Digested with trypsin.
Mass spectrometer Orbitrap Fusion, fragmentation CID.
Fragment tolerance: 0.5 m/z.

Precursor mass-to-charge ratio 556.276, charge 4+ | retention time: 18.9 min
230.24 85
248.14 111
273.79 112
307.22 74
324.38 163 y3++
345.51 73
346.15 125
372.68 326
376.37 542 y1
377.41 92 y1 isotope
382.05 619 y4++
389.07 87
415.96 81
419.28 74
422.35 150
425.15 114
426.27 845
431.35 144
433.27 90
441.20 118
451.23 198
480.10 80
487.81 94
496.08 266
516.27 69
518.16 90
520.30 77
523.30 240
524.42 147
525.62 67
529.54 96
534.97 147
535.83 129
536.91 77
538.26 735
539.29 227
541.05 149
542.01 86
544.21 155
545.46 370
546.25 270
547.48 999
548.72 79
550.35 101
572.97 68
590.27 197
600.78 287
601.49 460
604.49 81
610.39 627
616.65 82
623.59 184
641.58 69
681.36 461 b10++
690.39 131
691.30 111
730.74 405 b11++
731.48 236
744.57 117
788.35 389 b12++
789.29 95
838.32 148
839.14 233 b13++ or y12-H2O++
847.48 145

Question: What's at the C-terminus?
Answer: K, lysine.

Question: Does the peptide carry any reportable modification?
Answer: Yes. Modification list: a TMT 6/10/11-plex tag on the N-terminus, acetylation on K14 and a TMT 6/10/11-plex tag on K15.

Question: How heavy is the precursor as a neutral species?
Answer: 2221.075 Da, the result of (m/z minus 1.00728) times 4.

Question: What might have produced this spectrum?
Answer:
- (+229.16)-RAAEDDEDDDVDTK(+42.01)K(+229.16), probability 95%